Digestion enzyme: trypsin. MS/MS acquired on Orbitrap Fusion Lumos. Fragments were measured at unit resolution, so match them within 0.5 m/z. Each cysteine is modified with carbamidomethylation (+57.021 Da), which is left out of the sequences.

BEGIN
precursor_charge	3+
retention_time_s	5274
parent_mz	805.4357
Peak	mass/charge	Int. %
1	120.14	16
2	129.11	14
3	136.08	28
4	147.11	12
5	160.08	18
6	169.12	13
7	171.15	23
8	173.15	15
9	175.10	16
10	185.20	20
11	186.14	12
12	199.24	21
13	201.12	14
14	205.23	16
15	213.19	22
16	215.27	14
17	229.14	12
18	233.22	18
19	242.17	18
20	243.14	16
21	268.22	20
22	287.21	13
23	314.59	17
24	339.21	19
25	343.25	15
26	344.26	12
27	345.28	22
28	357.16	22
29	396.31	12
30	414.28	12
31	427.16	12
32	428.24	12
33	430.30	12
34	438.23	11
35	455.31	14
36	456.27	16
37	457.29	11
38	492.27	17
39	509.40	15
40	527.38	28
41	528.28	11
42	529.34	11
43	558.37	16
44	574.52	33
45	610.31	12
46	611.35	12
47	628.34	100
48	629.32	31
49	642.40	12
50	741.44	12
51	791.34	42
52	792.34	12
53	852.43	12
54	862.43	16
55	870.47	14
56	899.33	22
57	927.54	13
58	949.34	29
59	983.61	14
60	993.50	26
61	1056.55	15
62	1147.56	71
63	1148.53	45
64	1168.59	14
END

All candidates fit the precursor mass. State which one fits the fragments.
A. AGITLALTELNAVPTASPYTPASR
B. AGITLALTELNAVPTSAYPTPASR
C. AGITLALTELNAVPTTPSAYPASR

B - AGITLALTELNAVPTSAYPTPASR.

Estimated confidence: 99%
Matched peaks:
y1	175.10
y4	430.30
y6	628.34
y7	791.34
y7(2+)	396.31
y8	862.43
y9	949.34
y11	1147.56
y11(2+)	574.52
b2	129.11
b3	242.17
b4	343.25
b5	456.27
b6	527.38
b8	741.44
b9	870.47
b10	983.61
b12	1168.59
b20(2+)	993.50
y6-H2O	610.31
b5-H2O	438.23
b9-H2O	852.43
a5	428.24
immonium Y	136.08
b6 isotope	528.28
y6 isotope	629.32
y7 isotope	792.34
y11 isotope	1148.53